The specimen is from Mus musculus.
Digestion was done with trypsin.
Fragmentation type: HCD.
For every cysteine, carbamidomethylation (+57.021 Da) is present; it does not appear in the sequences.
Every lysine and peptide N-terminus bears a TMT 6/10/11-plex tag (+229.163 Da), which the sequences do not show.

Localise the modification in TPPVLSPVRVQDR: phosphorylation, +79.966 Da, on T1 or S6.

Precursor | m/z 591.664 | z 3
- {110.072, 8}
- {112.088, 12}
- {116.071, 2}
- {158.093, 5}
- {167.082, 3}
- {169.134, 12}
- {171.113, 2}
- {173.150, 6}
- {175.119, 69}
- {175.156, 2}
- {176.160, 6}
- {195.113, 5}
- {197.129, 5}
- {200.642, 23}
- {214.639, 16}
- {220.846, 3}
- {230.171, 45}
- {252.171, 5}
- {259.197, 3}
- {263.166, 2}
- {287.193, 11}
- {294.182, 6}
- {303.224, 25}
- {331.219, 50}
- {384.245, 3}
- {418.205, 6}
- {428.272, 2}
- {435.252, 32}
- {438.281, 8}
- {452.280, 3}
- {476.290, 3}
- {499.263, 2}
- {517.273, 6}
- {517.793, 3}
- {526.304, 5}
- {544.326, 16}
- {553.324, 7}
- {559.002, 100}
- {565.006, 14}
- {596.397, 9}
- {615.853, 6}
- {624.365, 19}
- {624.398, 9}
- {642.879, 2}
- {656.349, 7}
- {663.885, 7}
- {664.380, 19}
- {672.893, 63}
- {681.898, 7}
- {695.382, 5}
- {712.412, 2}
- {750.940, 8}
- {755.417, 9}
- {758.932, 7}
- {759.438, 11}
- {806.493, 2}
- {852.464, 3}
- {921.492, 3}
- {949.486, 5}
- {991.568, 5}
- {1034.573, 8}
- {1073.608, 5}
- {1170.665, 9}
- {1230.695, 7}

The site turns out to be S6: TPPVLS[+79.9663]PVRVQDR. Placement on S6 fits b1 at 331.219, b2 at 428.272 and b4 at 624.398; placement on T1 does not.

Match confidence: 99%
Fragment annotation: 112.088 (imm R-NH3), 158.093 (y1-NH3), 169.134 (internal PV-CO), 175.119 (y1), 195.113 (internal PP), 197.129 (internal PV), 230.171 (intact tag), 294.182 (internal PPV), 303.224 (a1), 331.219 (b1), 418.205 (y3), 428.272 (b2), 435.252 (y7 2+), 499.263 (y4-H2O), 517.273 (y4), 526.304 (y9-H3PO4 2+), 559.002 (prec-H3PO4 3+), 596.397 (a4), 624.365 (y11-H3PO4 2+), 624.398 (b4), 656.349 (y5-NH3), 672.893 (y12-H3PO4 2+), 695.382 (internal PVRVQD), 750.940 (b12-H3PO4 2+), 755.417 (y6-NH3), 806.493 (b6-H3PO4), 852.464 (y7-NH3)